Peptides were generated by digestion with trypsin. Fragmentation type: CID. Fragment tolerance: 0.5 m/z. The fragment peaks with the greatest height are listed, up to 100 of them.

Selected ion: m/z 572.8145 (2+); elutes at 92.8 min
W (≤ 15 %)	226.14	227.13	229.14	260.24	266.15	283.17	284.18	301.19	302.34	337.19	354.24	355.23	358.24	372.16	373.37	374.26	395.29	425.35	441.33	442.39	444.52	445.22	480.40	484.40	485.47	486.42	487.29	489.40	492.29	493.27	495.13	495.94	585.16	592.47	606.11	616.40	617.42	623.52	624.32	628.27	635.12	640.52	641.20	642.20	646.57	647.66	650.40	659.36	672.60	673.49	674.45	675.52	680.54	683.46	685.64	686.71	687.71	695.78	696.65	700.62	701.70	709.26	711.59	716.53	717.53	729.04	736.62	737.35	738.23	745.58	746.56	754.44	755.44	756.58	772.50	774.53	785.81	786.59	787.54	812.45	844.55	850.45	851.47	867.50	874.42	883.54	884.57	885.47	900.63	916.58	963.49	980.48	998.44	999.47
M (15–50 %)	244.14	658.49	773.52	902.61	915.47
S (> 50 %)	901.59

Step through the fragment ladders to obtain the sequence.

The uncharged mass of the precursor at m/z 572.8145 (2+) is 1143.614 Da.

In the y series, reading runs from the C-terminus and begins at water plus a proton (19.018):
y2 260.24: +241.22 = a gap that could be K/Q + L/I
y3 373.37: +113.13 = L/I
y4 486.42: +113.05 = L/I
y6 658.49: +172.07 = a gap that could be A + T, or D + G
y7 773.52: +115.03 = D
y8 844.55: +71.03 = A
y9 901.59: +57.04 = G
Last y -> MH+ (whole peptide): 243.03 = a gap that could be D + K/Q, or E + N, or G + W, or R + S

b series, read from the N-terminus, beginning at a proton (1.007):
b2 244.14: +243.13 = a gap that could be D + K/Q, or E + N, or G + W, or R + S
b3 301.19: +57.05 = G
b4 372.16: +70.97 = A
b? 885.47: +513.31 = a gap, left open
b? 998.44: +112.97 = L/I
MH+ minus water minus the last b ion: 128.17 = K/Q

Sequence with mass gaps: <243.13>GAD<172.07>LLL(K/Q). Each L may be isoleucine.

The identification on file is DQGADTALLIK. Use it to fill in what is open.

DQ accounts for the 243.13 gap (calc. 243.086).
TA accounts for the 172.07 gap (calc. 172.085).
The peptide's calculated mass is 1143.614 Da.

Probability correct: 99%
Annotated peaks: 260.24 [y2] | 373.37 [y3] | 486.42 [y4] | 658.49 [y6] | 773.52 [y7] | 844.55 [y8] | 901.59 [y9] | 244.14 [b2] | 301.19 [b3] | 372.16 [b4] | 885.47 [b9] | 998.44 [b10] | 640.52 [y6-H2O] | 883.54 [y9-H2O] | 226.14 [b2-H2O] | 227.13 [b2-NH3] | 283.17 [b3-H2O] | 284.18 [b3-NH3] | 354.24 [b4-H2O] | 754.44 [b8-H2O] | 867.50 [b9-H2O] | 374.26 [y3 M+1] | 774.53 [y7 M+1] | 902.61 [y9 M+1] | 999.47 [b10 M+1]